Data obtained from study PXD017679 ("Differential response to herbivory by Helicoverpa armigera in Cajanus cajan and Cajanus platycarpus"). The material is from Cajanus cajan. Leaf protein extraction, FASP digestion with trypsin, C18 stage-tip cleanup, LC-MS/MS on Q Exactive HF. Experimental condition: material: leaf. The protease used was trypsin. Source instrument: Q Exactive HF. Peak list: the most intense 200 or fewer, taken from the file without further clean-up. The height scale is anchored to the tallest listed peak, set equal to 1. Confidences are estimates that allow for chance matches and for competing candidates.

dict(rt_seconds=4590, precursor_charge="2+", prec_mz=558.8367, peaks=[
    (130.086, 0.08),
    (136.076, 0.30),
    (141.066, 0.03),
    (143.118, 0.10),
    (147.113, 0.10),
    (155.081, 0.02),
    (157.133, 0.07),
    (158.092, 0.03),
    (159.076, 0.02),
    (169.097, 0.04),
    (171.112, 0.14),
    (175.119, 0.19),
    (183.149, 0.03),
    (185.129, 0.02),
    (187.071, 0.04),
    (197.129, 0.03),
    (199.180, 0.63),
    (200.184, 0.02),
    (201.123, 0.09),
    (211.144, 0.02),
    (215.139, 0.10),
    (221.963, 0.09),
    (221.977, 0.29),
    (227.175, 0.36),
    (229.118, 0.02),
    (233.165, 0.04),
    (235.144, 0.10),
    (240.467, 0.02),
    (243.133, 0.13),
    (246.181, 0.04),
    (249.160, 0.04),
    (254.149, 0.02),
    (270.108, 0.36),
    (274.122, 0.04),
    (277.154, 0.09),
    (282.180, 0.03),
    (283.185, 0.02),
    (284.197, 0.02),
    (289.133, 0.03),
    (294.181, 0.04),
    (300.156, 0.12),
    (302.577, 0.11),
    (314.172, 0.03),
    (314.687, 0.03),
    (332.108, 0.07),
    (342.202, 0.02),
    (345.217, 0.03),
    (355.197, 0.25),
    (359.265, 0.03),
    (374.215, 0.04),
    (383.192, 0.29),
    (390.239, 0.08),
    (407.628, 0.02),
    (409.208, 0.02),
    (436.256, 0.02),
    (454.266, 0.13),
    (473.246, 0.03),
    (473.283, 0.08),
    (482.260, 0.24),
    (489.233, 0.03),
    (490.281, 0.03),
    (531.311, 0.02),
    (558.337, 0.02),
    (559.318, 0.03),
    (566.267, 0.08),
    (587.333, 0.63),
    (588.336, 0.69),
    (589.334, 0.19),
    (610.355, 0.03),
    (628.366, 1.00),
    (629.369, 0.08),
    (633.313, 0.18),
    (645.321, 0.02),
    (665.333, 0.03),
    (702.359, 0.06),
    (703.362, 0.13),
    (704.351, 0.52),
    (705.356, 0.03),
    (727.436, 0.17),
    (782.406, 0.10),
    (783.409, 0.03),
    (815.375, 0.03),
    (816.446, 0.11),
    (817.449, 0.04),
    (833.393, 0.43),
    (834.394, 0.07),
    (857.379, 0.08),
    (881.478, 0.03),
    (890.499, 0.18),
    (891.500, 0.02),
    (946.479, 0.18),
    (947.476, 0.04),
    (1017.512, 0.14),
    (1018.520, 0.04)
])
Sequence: ILYVPGDIVK
Estimated probability: 99%
Not ruled out: none
Molecular formula: C54H89N11O14
Calculated monoisotopic mass: 1115.6590 Da
Precursor mass error: -0.2 ppm
Share of listed intensity explained: 37%
Bond coverage: 7 of 9
From protein: Dihydrolipoamide acetyltransferase component of pyruvate dehydrogenase complex (KK1_004409, A0A151STN0)
Protein positions: 75-84
Species: Cajanus cajan
Precursor neutral mass: 1115.659 Da
Order not fixed by the main ion series: G6-D7
Annotation: y1-NH3 (130.086), Imm-Y (136.076), y1 (147.113), a2 (199.180), a2 isotope (200.184), b2 (227.175), y2 (246.181), internal-VPG (254.149), internal-PGD (270.108), y6++ (314.687), y3 (359.265), internal-PGDI (383.192), b3 (390.239), internal-PGDIV (482.260), y5 (531.311), y6-H2O (610.355), y6 (628.366), y6 isotope (629.369), y7 (727.436), y8 (890.499), y8 isotope (891.500)